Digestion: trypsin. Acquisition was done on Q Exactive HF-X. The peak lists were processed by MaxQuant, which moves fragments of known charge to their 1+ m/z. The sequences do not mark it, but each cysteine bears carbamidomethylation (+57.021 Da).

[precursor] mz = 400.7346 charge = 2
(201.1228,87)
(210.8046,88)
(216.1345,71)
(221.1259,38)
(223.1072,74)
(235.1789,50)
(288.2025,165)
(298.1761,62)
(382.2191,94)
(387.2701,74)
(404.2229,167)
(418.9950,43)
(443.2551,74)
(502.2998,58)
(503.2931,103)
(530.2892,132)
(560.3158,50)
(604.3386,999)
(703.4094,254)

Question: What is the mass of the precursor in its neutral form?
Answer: Evaluating 2 × (m/z − 1.00728) gives 799.455 Da.

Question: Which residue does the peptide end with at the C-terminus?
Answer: The residue is arginine (R).

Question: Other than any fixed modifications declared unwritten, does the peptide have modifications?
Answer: Nope.

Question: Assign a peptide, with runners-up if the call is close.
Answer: PVTVAASR
Estimated probability: 98%
Competing matches: none in contention

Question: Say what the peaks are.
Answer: 404.22 [y4], 503.29 [y5], 604.34 [y6], 703.41 [y7], 298.18 [b3], 201.12 [int(VT)]

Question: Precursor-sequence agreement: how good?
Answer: -0.7 ppm, based on a calculated m/z of 400.7349.